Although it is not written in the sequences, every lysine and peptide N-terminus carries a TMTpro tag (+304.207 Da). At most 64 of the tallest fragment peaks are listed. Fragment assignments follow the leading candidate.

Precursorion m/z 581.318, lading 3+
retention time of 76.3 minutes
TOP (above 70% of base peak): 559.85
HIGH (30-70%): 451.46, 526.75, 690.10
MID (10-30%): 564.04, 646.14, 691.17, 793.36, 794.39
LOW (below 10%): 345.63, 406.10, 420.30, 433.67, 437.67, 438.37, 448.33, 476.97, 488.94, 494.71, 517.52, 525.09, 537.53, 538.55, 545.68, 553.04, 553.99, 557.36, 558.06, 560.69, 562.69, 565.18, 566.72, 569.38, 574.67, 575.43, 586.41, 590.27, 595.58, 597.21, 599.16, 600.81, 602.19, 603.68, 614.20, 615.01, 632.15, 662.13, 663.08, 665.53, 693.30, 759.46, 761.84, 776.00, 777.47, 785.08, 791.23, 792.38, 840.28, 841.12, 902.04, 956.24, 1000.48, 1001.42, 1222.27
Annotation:
y2 +IK: 564.04
y3 +E: 693.30
y4 +M(+15.99): 840.28
y6++ +PD: 526.75
b2 +TF: 553.04
b3 +H: 690.10
b3++: 345.63
b5++ +PD: 451.46
b8++ +M(+15.99)EI: 646.14
a3: 662.13
y2 isotope: 565.18
b3 isotope: 691.17
y4 isotope: 841.12
Call: TFHPDM(+15.99)EIK - very high
Theoretical neutral mass: 1740.9366 Da
Bond coverage: 6 of 8
Neutral mass: 1740.932 Da

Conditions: Sample origin: Bacillus phage SPO1. Sample details: material: phage-infected cell lysate; extract: soluble protein after heat treatment (PISA); multiplexed conditions: buffer control, 3′3′-cGAMP 200 µM, 3′3′-cGG 200 µM; heat gradient 48–58 °C. Cleavage enzyme: trypsin. Instrument = Orbitrap Eclipse; fragmentation = CID. Fragment tolerance: 0.5 m/z.